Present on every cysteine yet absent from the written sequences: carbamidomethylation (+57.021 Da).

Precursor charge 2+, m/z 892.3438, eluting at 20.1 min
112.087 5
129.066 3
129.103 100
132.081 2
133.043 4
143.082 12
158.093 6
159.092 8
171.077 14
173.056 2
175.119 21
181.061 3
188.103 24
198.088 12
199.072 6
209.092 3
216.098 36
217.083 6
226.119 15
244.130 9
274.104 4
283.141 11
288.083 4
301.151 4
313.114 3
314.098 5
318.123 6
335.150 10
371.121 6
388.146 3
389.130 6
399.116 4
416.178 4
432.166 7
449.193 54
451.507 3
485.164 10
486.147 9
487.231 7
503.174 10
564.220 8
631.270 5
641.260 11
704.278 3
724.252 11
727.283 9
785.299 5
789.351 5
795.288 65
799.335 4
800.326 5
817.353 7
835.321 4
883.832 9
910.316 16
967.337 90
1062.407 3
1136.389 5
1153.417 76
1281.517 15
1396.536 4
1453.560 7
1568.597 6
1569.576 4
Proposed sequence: NTDGDKWGDACDNCR
Conf.: 99%
Calculated monoisotopic mass: 1782.6686 Da | Precursor mass error: +2.5 ppm | Explained intensity: 78% | Protein: Cartilage oligomeric matrix protein (COMP, F6U3D3) | Residues: 342-356 | Precursor neutral mass: 1782.673 Da | Residues the ladder does not order: none
Assignments:
Imm-R-NH3	112.087
Imm-C(cam)	133.043
y1-NH3	158.093
Imm-W	159.092
int DG	173.056
y1	175.119
a2	188.103
b2-H2O	198.088
b2-NH3	199.072
b2	216.098
int TD	217.083
int DK	244.130
int TDG	274.104
int DGD	288.083
int GDK	301.151
b3-H2O	313.114
b3-NH3	314.098
y2-NH3	318.123
y2	335.150
b4-NH3	371.121
b4	388.146
int TDGD	389.130
int DGDK	416.178
y3-NH3	432.166
y3	449.193
b5-H2O	485.164
b5-NH3	486.147
int GDKW	487.231
b5	503.174
y4	564.220
b6	631.270
y10^2+	641.260
y5	724.252
y12^2+	727.283
a7	789.351
y6	795.288
b7-H2O	799.335
b7-NH3	800.326
b7	817.353
y14^2+	835.321
p-NH3^2+	883.832
y7	910.316
y8	967.337
y9-NH3	1136.389
y9	1153.417
y10	1281.517
y11	1396.536
y12	1453.560
y13	1568.597

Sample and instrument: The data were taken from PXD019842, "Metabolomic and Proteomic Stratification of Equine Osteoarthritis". Source species: Equus caballus. Cleaved with trypsin. Instrument for these spectra: Q Exactive.